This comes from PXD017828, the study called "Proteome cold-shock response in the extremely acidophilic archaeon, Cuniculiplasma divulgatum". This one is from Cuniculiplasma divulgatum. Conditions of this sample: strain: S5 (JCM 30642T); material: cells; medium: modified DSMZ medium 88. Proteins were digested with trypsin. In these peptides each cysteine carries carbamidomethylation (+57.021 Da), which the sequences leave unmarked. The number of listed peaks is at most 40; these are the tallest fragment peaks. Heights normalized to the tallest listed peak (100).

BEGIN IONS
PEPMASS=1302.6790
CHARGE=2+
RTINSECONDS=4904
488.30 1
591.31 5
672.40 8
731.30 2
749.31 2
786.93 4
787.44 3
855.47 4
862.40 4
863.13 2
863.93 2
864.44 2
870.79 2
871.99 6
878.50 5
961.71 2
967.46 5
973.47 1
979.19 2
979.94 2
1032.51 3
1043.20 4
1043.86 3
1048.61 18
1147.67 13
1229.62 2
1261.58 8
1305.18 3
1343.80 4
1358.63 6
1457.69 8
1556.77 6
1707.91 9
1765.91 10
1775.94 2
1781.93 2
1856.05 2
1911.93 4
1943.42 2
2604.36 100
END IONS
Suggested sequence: SGMGESTVIGLGGDPVVGLNYIDILK
Certainty: 0.90
Modifications: none; Chemical formula: C115H190N28O38S; Theoretical neutral mass: 2603.3517 Da; Precursor mass error: -3.2 ppm; Explained intensity: 70%; Cleavages seen: 9 of 25; Protein: Succinate--CoA ligase [ADP-forming] subunit alpha (sucD, A0A1N5VFX6); Position in protein: 168-193; Order not fixed by the main ion series: S1-V8, G10-L11, G12-D14, G18-L19, N20-I22, D23-K26
Annotation:
488.30 y4
731.30 b8-H2O
749.31 b8
786.93 y15 2+
862.40 b9
871.99 y17 2+
878.50 y7
1032.51 b11
1048.61 y9
1147.67 y10
1261.58 b14
1343.80 y12
1358.63 b15
1457.69 b16
1556.77 b17
1856.05 y18
2604.36 prec